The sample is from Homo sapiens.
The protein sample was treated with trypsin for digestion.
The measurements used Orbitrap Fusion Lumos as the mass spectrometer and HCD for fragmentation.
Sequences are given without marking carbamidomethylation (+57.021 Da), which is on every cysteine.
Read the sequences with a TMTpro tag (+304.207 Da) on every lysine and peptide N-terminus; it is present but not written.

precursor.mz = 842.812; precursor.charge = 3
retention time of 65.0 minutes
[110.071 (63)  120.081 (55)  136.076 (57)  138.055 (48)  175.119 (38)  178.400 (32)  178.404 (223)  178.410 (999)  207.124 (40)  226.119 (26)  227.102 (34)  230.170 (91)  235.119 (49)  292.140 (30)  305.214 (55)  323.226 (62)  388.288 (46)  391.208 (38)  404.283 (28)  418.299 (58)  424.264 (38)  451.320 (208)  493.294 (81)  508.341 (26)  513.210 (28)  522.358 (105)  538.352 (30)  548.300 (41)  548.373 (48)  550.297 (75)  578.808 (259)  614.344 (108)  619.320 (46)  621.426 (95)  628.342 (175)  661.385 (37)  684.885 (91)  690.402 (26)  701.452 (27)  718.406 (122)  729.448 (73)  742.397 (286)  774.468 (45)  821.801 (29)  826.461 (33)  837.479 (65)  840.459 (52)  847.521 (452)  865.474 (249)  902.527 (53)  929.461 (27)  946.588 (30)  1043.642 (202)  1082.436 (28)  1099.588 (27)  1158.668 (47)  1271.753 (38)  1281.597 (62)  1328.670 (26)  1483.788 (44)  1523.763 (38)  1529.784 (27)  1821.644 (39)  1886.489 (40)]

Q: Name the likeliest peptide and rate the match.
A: STPQFPHGVIDPVPEVAK
Match probability: 99%

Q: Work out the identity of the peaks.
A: imm. H (110.07), imm. F (120.08), PH-CO internal (207.12), PQ internal (226.12), PE internal (227.10), PH internal (235.12), PHG internal (292.14), intact tag (305.21), PHGV internal (391.21), y5++ (424.26), y1+ (451.32), b2+ (493.29), y2+ (522.36), b7++ (550.30), b8++ (578.81), PHGVID internal (619.32), y3+ (621.43), b9++ (628.34), b10++ (684.89), b4+ (718.41), b11++ (742.40), a5+ (837.48), b13++ (840.46), y5+ (847.52), b5+ (865.47), y6+ (946.59), y7+ (1043.64), b7+ (1099.59), y8+ (1158.67), y9+ (1271.75), b11+ (1483.79)

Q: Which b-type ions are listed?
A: b2, b4, b5, b7, b8, b9, b10, b11 and b13.